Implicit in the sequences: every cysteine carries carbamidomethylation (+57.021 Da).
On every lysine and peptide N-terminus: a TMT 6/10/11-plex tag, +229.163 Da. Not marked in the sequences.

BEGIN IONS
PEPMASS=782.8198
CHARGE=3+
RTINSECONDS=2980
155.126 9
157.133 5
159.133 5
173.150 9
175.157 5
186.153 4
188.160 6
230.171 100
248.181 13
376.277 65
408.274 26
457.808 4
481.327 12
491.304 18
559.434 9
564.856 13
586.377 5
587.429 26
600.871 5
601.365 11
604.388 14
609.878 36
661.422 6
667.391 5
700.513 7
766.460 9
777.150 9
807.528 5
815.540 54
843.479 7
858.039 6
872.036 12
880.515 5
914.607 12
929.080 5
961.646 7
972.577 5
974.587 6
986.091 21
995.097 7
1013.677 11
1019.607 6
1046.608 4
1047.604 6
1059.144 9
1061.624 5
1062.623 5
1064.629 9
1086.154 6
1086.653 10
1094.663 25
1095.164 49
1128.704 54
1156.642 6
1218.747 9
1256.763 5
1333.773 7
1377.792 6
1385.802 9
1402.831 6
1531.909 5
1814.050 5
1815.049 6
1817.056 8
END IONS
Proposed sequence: KLDVVDQEKIDK
Confidence in the match: 99%
Also possible: -
Formula: C94[13C]16H188N20[15N]4O30 | Theoretical neutral mass: 2345.4341 Da | Error: +1.5 ppm | Bonds covered: 11 of 11 | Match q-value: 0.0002 | Order not fixed by the main ion series: none
Matched peaks: 376.277 y1+, 491.304 y2+, 604.388 y3+, 961.646 y4+, 481.327 y4++, 1218.747 y6+, 609.878 y6++, 1333.773 y7+, 667.391 y7++, 1531.909 y9+, 766.460 y9++, 880.515 y11++, 587.429 b1+, 700.513 b2+, 815.540 b3+, 408.274 b3++, 914.607 b4+, 457.808 b4++, 1013.677 b5+, 1128.704 b6+, 564.856 b6++, 1256.763 b7+, 1385.802 b8+, 872.036 b9++, 986.091 b11++, 586.377 y3-H2O+, 600.871 y6-H2O++, 601.365 y6-NH3++, 559.434 a1+, 777.150 prec-NH3+++, 230.171 intact tag

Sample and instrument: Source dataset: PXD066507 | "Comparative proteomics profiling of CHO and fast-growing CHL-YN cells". Taxon: Cricetulus griseus. Recorded for this sample: tmt channels: CHO-K1-IgG cells, CHL-YN-IgG cells, lung tissue (triplicates); fraction: 12. The digesting enzyme was trypsin. Spectra were acquired by HCD fragmentation; the instrument was Orbitrap Fusion Lumos.